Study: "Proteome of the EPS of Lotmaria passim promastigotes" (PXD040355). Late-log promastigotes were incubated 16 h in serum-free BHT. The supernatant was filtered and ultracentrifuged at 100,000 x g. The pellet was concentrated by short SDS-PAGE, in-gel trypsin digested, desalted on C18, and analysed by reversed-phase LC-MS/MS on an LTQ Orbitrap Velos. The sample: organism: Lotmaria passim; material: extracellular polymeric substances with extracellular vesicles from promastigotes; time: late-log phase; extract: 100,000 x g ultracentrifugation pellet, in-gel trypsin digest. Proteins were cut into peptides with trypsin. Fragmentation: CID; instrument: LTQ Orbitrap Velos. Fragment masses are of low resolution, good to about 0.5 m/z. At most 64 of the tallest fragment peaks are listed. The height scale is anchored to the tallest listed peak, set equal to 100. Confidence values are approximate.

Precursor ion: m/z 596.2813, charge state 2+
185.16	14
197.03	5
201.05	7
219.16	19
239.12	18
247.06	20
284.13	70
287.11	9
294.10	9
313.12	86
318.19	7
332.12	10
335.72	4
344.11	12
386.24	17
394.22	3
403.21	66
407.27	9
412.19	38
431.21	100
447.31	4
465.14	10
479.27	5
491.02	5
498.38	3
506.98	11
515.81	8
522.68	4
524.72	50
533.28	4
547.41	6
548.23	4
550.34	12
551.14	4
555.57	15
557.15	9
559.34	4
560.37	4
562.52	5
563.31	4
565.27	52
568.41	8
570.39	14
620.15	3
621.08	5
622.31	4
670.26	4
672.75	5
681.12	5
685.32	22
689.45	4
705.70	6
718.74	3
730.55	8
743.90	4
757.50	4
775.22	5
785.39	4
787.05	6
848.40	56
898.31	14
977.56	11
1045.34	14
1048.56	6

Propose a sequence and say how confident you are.
* [Acetyl]-TAEYDYLFK 0.99

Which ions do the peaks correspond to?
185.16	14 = ?
197.03	5 = b2-18
201.05	7 = ?
219.16	19 = ?
239.12	18 = ?
247.06	20 = ?
284.13	70 = ?
287.11	9 = ?
294.10	9 = y2
313.12	86 = ?
318.19	7 = ?
332.12	10 = ?
335.72	4 = ?
344.11	12 = b3
386.24	17 = ?
394.22	3 = ?
403.21	66 = ?
407.27	9 = y3
412.19	38 = ?
431.21	100 = ?
447.31	4 = ?
465.14	10 = ?
479.27	5 = a4
491.02	5 = ?
498.38	3 = ?
506.98	11 = ?
515.81	8 = ?
522.68	4 = ?
524.72	50 = y8(2+)
533.28	4 = ?
547.41	6 = ?
548.23	4 = ?
550.34	12 = ?
551.14	4 = ?
555.57	15 = ?
557.15	9 = ?
559.34	4 = ?
560.37	4 = ?
562.52	5 = ?
563.31	4 = ?
565.27	52 = ?
568.41	8 = ?
570.39	14 = y4
620.15	3 = ?
621.08	5 = ?
622.31	4 = ?
670.26	4 = ?
672.75	5 = ?
681.12	5 = ?
685.32	22 = y5
689.45	4 = ?
705.70	6 = ?
718.74	3 = ?
730.55	8 = ?
743.90	4 = ?
757.50	4 = ?
775.22	5 = ?
785.39	4 = b6
787.05	6 = ?
848.40	56 = y6
898.31	14 = b7
977.56	11 = y7
1045.34	14 = b8
1048.56	6 = y8

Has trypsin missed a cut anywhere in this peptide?
The peptide contains none.

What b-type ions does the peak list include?
b3, b6, b7 and b8.

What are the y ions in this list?
y2, y3, y4, y5, y6, y7 and y8.

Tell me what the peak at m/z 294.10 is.
The peak at m/z 294.10 is assigned to y2, which represents the last 2 residues (FK), charge 1+.